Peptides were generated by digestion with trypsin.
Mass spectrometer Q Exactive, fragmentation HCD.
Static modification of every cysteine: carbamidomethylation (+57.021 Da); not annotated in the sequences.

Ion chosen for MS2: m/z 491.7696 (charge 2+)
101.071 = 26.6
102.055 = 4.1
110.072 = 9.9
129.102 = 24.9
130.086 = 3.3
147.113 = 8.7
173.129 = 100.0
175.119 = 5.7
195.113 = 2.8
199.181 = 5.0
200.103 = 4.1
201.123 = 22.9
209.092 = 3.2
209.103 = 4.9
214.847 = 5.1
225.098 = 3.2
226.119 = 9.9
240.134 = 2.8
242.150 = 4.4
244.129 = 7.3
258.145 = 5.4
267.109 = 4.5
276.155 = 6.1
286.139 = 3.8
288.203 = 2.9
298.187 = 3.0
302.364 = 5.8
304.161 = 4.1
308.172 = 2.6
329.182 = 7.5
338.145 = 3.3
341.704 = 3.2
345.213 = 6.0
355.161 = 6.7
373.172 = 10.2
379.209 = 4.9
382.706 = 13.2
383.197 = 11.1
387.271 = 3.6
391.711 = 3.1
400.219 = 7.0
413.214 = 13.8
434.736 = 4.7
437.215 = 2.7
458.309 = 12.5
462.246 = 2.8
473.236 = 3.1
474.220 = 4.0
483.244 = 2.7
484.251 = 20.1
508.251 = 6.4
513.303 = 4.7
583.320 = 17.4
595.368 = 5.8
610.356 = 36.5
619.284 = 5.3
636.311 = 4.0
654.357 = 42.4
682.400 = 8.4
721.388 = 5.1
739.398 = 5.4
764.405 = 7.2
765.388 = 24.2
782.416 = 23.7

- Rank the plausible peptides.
  SLQAVAHEK
Confidence in the match: near certain

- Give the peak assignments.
  147.113 -> y1 | 276.155 -> y2 | 413.214 -> y3 | 484.251 -> y4 | 583.320 -> y5 | 654.357 -> y6 | 782.416 -> y7 | 391.711 -> y7++ | 201.123 -> b2 | 329.182 -> b3 | 400.219 -> b4 | 129.102 -> y1-H2O | 130.086 -> y1-NH3 | 258.145 -> y2-H2O | 764.405 -> y7-H2O | 765.388 -> y7-NH3 | 382.706 -> y7-H2O++ | 173.129 -> a2 | 200.103 -> internal QA | 209.103 -> internal AH | 242.150 -> internal LQ | 267.109 -> internal HE | 308.172 -> internal VAH | 338.145 -> internal AHE | 379.209 -> internal AVAH | 437.215 -> internal VAHE | 101.071 -> immonium Q | 102.055 -> immonium E | 110.072 -> immonium H
Likely interfering peptide: DGESHAVIR, 2+, precursor 492.25. Ions: 175.119 -> y1 | 288.203 -> y2 | 387.271 -> y3 | 458.309 -> y4 | 595.368 -> y5 | 682.400 -> y6